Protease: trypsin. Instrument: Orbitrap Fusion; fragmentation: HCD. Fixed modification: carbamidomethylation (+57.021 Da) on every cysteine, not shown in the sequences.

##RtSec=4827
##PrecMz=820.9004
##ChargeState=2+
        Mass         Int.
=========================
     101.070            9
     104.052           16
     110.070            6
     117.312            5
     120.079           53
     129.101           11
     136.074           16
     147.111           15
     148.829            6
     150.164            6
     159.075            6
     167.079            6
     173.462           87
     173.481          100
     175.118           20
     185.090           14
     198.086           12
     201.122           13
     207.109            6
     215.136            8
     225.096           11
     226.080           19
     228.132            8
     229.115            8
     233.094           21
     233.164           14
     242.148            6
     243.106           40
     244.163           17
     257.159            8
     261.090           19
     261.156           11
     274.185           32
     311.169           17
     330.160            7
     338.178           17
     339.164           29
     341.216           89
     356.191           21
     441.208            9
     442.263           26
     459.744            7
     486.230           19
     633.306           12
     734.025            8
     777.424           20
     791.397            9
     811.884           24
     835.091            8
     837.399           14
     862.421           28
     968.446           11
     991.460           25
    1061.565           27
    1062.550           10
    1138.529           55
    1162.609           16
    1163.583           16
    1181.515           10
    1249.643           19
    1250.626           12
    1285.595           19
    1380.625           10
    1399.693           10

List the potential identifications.
QNLFFEASFDTPPK
Match confidence: very strong
Next best: none

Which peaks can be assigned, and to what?
  147.111 y1 +K
  244.163 y2 +P
  341.216 y3 +P
  442.263 y4 +T
  862.421 y8
  991.460 y9 +E
  1138.529 y10 +F
  1285.595 y11 +F
  243.106 b2 +QN
  356.191 b3 +L
  129.101 y1-18
  225.096 b2-18
  226.080 b2-17
  338.178 b3-18
  339.164 b3-17
  486.230 b4-17
  1181.515 b10-18
  101.070 a1
  811.884 prec-18(2+)
  159.075 AS internal
  228.132 NL internal
  233.164 LF-28 internal
  261.156 LF internal
  120.079 Imm-F

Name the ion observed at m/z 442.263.
Peak at m/z 442.263, assigned y4: the last 4 residues (TPPK), charge 1+.

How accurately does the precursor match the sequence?
Against the calculated m/z of 820.9014, the error is -1.2 ppm.

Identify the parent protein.
Biotinidase (ROHU_004659, A0A498NKC4), residues 536 to 549 (other genes whose proteins hold it: 1).